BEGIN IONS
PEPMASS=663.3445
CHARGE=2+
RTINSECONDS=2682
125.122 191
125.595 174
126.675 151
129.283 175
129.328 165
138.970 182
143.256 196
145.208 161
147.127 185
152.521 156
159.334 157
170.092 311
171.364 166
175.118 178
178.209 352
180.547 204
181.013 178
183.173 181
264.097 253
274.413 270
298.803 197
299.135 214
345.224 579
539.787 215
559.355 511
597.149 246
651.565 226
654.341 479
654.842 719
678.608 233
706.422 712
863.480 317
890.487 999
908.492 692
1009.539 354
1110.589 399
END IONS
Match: QSTTW[Oxidation]FTIGLR [90%]
Chemical formula: C60H92N16O18; Calculated mass: 1324.6776 Da; Error: -2.3 ppm; Share of listed intensity explained: 53%; Backbone bonds with an ion: 7 of 10; Protein: RemB (remB, A5FJC9); Species: Flavobacterium johnsoniae
Peak identities: y7-H2O 890.49, precursor-H2O 2+ iso1 654.84, y6 706.42, y7 908.49, y3 345.22, y5 559.36, precursor-H2O 2+ 654.34, y9 1110.59, y8 1009.54, b3-H2O 299.14, y1 175.12

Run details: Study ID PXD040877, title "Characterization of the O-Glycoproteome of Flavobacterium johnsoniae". The sample originates from Flavobacterium johnsoniae UW101. Sample conditions: strain: UW101; extract: SDS-PAGE gel bands, trypsin digest. Protein cleavage by trypsin. Instrument: Orbitrap Fusion Lumos.